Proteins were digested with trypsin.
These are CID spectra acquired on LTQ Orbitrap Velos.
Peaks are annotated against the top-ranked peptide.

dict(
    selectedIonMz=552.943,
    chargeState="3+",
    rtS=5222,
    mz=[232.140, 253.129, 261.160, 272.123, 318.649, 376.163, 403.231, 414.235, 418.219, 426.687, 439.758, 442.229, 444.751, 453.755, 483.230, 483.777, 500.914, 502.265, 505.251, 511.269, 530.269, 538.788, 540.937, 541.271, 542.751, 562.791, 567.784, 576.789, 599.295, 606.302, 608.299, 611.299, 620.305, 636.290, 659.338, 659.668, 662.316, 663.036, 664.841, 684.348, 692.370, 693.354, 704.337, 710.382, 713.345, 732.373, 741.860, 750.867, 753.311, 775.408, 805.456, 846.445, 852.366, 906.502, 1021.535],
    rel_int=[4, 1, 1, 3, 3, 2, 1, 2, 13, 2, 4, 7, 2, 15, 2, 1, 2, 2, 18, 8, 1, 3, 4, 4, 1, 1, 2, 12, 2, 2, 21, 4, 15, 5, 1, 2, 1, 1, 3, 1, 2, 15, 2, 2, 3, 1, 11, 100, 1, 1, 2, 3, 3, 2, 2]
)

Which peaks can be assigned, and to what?
232.14 is y2 +GR, 418.22 is y3 +W, 505.25 is y4 +S, 253.13 is y4^2+, 636.29 is y5 +M, 318.65 is y5^2+, 376.16 is y6^2+ +D, 852.37 is y7 +T, 426.69 is y7^2+, 483.23 is y8^2+ +I, 608.30 is y10^2+ +LH, 664.84 is y11^2+ +L, 693.35 is y12^2+ +G, 750.87 is y13^2+ +D, 500.91 is y13^3+, 272.12 is b3 +GVD, 442.23 is b5 +GL, 692.37 is b7 +LH, 805.46 is b8 +I, 403.23 is b8^2+, 906.50 is b9 +T, 453.76 is b9^2+, 1021.54 is b10 +D, 511.27 is b10^2+, 576.79 is b11^2+ +M, 620.31 is b12^2+ +S, 713.35 is b13^2+ +W, 741.86 is b14^2+ +G, 542.75 is y9-18^2+, 599.30 is y10-18^2+, 684.35 is y12-18^2+, 444.75 is b9-18^2+, 502.27 is b10-18^2+, 567.78 is b11-18^2+, 611.30 is b12-18^2+, 704.34 is b13-18^2+, 414.24 is a5

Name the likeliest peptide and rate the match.
GVDGLLHITDMSWGR
Conf.: 99%
Other contenders: none